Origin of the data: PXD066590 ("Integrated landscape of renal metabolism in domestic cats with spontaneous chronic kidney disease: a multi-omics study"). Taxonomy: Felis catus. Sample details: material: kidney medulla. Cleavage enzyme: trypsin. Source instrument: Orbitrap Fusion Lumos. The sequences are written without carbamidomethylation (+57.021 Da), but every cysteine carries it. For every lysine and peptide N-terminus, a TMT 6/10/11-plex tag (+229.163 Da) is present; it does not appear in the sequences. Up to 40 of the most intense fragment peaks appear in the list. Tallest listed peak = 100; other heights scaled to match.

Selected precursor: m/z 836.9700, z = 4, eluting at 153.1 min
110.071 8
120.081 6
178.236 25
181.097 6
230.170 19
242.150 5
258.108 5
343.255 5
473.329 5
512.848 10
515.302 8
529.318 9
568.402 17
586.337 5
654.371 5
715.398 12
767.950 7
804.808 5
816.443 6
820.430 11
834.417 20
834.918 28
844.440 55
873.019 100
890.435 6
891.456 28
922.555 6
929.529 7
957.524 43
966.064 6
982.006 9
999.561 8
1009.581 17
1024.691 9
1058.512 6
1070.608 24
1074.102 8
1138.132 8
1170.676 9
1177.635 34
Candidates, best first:
#1 IGEWELIQESSVPLKPLFGPGYTGIR 99%
Formula: C151[13C]8H248N34[15N]2O42; Theoretical neutral mass: 3343.8586 Da; Precursor mass error: -2.3 ppm; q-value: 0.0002; Protein match: Triosephosphate isomerase (USP5, A0ABI7XRR2); Protein positions: 337-362; Observed mass: 3343.851 Da; Residues whose order the peaks leave open: G2-E3, P13-L14, P16-F18, G19-R26
Peak annotations: 873.02 (y14 2+); 844.44 (b5); 957.52 (b6); 1177.64 (y11); 1070.61 (b7); 230.17 (cleaved tag); 568.40 (internal-PLK); 1009.58 (y17 2+); 715.40 (b4); 820.43 (y8); 529.32 (b3); 1138.13 (y19 2+); 1074.10 (y18 2+); 929.53 (a6); 767.95 (y12 2+); 922.56 (y15 2+); 966.06 (y16 2+); 816.44 (a5); 120.08 (F immonium); 242.15 (internal-IQ); 343.26 (b1); 258.11 (internal-QE)